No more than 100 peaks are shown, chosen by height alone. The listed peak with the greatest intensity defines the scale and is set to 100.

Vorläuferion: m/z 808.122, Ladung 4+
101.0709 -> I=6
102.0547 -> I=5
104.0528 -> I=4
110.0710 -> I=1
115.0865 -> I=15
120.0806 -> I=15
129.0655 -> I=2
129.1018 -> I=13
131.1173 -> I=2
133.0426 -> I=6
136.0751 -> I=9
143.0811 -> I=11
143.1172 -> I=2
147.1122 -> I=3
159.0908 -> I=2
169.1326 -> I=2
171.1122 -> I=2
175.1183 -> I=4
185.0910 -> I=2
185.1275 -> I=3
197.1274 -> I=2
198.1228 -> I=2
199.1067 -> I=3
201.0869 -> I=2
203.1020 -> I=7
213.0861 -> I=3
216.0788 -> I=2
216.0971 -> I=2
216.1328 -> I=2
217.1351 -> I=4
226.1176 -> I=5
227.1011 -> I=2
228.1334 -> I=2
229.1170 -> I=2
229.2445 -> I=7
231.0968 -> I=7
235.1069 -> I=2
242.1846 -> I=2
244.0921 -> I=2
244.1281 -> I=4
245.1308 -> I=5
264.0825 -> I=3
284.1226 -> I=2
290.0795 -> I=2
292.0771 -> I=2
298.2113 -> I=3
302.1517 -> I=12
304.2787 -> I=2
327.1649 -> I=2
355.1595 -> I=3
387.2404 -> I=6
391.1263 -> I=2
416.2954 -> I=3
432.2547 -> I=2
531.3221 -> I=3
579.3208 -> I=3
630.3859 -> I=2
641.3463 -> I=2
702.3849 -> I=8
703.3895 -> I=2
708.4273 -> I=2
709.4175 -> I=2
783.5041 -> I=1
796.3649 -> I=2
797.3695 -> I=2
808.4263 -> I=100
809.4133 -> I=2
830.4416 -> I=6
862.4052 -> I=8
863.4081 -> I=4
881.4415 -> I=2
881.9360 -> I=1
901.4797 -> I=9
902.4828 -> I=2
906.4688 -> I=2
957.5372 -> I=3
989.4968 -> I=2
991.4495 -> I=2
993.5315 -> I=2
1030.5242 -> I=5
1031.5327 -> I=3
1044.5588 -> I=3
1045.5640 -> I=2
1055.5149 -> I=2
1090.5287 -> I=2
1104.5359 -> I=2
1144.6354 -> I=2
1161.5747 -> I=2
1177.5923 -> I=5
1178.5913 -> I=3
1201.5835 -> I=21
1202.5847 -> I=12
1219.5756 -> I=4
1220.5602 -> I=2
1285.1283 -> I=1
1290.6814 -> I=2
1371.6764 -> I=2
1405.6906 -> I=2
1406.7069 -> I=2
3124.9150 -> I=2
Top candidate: AATEC[Carbamidomethyl]MC[Carbamidomethyl]NLAMSKEVQDLFEAQGNDRLK, probability 90%
Molecular formula: C132H217N39O47S4
Monoisotopic mass: 3228.4672 Da
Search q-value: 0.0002
Protein's organism: Homo sapiens
Interpreted peaks:
  147.11 y1 +K
  416.30 y3 +RL
  531.32 y4 +D
  702.38 y6 +GN
  830.44 y7 +Q
  901.48 y8 +A
  1030.52 y9 +E
  1177.59 y10 +F
  1290.68 y11 +L
  1405.69 y12 +D
  881.44 y15 2+ +EVQ
  143.08 b2 +AA
  244.13 b3 +T
  129.10 y1-H2O
  242.18 y2-H2O
  226.12 b3-H2O
  355.16 b4-H2O
  115.09 a2
  216.13 a3
  391.13 internal TEC[Carbamidomethyl]
  101.07 immonium Q
  102.05 immonium E
  104.05 immonium M
  120.08 immonium F
  133.04 immonium C(cam)
  703.39 y6 iso1
  881.94 y15 2+ iso1
  902.48 y8 iso1
  1031.53 y9 iso1
  1178.59 y10 iso1

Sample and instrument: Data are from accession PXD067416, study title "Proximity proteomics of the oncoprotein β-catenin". The sample is from Homo sapiens. Recorded for this sample: strain: HEK293T; material: cells, streptavidin pull-down of biotinylated proteins; treatment: biotin; dose: 500 µM biotin; time: 3 h biotin labelling; medium: DMEM with 10% fetal bovine serum. The protease here was trypsin. MS/MS on LTQ Orbitrap Velos, fragmentation by HCD.